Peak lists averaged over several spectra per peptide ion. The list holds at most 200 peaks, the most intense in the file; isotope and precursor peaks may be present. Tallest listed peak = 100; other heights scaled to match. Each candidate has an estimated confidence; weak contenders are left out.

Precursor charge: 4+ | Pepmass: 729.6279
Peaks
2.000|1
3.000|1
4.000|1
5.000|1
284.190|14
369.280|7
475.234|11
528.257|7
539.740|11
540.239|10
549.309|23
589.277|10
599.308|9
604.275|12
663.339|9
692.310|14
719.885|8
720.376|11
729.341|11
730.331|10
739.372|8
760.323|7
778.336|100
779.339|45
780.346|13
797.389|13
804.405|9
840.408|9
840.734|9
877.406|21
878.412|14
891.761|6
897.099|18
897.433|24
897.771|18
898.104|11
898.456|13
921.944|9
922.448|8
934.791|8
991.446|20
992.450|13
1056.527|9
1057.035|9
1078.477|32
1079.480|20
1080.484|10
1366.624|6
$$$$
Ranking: {"ILGLEDYGIVHQLVTSVSNVSSEYHR": "near certain"}
Modified residues: none | Cleavages seen: 14 of 25 | Order not fixed by the main ion series: D6-Y7, G8-V10, H11-S16, Y24-R26
Assigned peaks: 284.190 b3 | 475.234 y3 | 539.740 y9++ | 540.239 y9++ M+1 | 589.277 y10++ | 604.275 y4 | 760.323 y6-H2O | 778.336 y6 | 779.339 y6 M+1 | 780.346 y6 M+2 | 797.389 y21+++ | 804.405 b7 | 840.408 y22+++ | 840.734 y22+++ M+1 | 877.406 y7 | 878.412 y7 M+1 | 897.099 y24+++ | 897.433 y24+++ M+1 | 897.771 y24+++ M+2 | 898.104 y24+++ M+3 | 921.944 y16++ | 922.448 y16++ M+1 | 934.791 y25+++ | 991.446 y8 | 992.450 y8 M+1 | 1056.527 y19++ | 1057.035 y19++ M+1 | 1078.477 y9 | 1079.480 y9 M+1 | 1080.484 y9 M+2

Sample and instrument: The biological source of the sample is Zea mays. Note that fragmentation was by CID.